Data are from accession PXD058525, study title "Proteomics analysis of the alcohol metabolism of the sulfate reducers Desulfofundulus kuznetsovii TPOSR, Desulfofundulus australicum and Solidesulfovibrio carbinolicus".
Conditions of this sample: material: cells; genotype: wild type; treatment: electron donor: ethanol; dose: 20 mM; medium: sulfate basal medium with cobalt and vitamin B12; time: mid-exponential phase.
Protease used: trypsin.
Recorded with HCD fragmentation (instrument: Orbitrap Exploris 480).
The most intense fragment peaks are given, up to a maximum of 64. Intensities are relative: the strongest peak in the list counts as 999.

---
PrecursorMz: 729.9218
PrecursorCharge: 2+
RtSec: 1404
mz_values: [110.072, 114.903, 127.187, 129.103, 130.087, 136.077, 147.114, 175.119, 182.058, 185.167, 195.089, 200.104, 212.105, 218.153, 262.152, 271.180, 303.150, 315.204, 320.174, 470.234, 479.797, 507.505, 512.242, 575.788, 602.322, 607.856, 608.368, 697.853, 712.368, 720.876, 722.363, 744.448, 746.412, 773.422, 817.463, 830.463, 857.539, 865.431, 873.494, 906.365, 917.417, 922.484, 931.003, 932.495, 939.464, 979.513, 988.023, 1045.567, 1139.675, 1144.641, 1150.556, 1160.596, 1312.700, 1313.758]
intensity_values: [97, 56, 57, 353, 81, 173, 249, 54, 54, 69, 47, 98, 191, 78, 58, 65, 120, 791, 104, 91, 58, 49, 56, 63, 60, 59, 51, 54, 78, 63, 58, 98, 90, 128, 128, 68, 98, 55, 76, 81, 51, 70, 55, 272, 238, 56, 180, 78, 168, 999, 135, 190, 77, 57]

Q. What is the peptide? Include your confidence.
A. YRPTLILTADPAK 0.99

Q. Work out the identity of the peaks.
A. 1144.64 b10, 315.20 y3, 129.10 y1-H2O, 147.11 y1, 136.08 imm(Y), 1139.68 y11, 303.15 b2-NH3, 320.17 b2, 744.45 b6, 857.54 b7, 130.09 y1-NH3, 218.15 y2, 602.32 y6, 479.80 b8++
Likely also present: AAGVDIDAGNTLVSR/2 at m/z 729.89, with 175.12 y1, 200.10 b3, 262.15 y2, 817.46 y8, 1045.57 y10, 1160.60 y11